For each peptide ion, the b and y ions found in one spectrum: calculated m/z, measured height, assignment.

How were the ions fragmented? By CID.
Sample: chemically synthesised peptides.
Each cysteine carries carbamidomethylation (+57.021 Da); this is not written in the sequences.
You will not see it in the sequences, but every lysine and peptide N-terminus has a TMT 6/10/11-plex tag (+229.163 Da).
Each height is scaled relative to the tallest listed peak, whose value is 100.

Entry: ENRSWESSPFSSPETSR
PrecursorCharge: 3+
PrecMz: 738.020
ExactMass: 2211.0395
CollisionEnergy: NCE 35
Mz: [262.151,295.151,315.182,358.698,359.213,363.199,451.738,455.717,473.256,492.241,504.243,516.259,547.759,559.775,589.294,591.275,603.291,629.357,651.817,655.797,676.326,716.389,725.352,763.358,768.868,792.352,812.384,860.910,870.403,902.468,910.427,925.431,927.424,975.955,1007.479,1019.471,1031.511,1094.511,1118.543,1181.543,1205.575,1310.586,1449.696,1496.665,1536.728,1583.697,1623.760]
intensity: [3,3,13,10,20,31,15,3,6,6,20,73,4,34,100,3,76,8,13,10,32,35,27,54,44,3,51,6,3,6,37,83,62,17,89,41,10,15,6,34,17,4,3,4,1,4,1]
label: ["y2","y5++","b3++","b4++","b1","y3","b5++","y8++","b2","y4","y9++","b6++","y10++","b7++","y5","y11++","b8++","b3","b9++","y12++","y6","b4","b10++","y7","b11++","y14++","b12++","b13++","y15++","b5","y8","b14++","y16++","b15++","y9","b16++","b6","y10","b7","y11","b8","y12","b10","y13","b11","y14","b12"]

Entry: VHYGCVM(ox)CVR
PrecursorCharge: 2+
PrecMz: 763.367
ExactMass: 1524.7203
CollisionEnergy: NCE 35
Mz: [329.239,466.298,686.382,897.374,1197.496]
intensity: [100,50,50,50,100]
label: ["b1","b2","b4","y7","y9"]

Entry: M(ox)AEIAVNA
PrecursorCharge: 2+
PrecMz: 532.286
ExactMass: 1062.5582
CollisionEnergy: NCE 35
Mz: [204.098,303.166,374.203,377.206,448.243,487.287,577.285,616.330,687.367,690.369,761.406,860.475]
intensity: [27,10,9,5,4,100,6,38,1,22,49,90]
label: ["y2","y3","y4","b1","b2","y5","b3","y6","y7","b4","b5","b6"]

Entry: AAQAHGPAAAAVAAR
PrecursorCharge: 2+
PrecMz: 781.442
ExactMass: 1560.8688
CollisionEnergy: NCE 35
Mz: [246.156,301.207,315.190,317.193,372.244,399.235,416.262,427.746,431.740,467.259,487.299,496.275,500.303,502.777,531.794,538.296,558.336,571.340,573.815,595.823,623.349,629.373,631.342,658.867,694.386,700.410,708.399,765.421,797.463,854.484,862.473,933.510,991.543,1004.547,1062.580,1075.585,1146.622,1190.639,1245.690,1261.676,1316.727,1387.764]
intensity: [4,12,2,2,16,2,3,2,4,7,8,5,52,14,2,28,8,52,44,3,27,8,7,26,11,5,42,30,39,100,3,6,77,7,46,6,7,15,6,15,4,13]
label: ["y2","b1","y7++","y3","b2","y9++","y4","y10++","b7++","b8++","y5","y11++","b3","b9++","y12++","b10++","y6","b4","b11++","y13++","b12++","y7","y14++","b13++","b14++","y8","b5","b6","y9","y10","b7","b8","y11","b9","y12","b10","b11","y13","b12","y14","b13","b14"]

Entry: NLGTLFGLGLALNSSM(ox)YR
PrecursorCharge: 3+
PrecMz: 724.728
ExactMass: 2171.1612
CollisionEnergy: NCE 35
Mz: [243.112,286.628,338.182,344.213,387.166,443.708,457.297,479.227,485.218,514.319,535.769,564.279,572.250,615.366,620.821,649.332,659.282,728.450,773.325,779.408,858.443,875.519,886.409,914.985,932.540,957.446,1045.624,1070.530,1102.646,1127.551,1215.730,1286.767,1399.851]
intensity: [38,4,77,6,4,28,4,9,47,13,6,11,53,15,19,19,100,6,94,6,11,17,79,19,30,40,30,4,21,4,11,13,9]
label: ["y3++","y4++","y2","b1","y6++","y7++","b2","y8++","y3","b3","y9++","y10++","y4","b4","y11++","y12++","y5","b5","y6","y14++","y16++","b6","y7","y17++","b7","y8","b8","y9","b9","y10","b10","b11","b12"]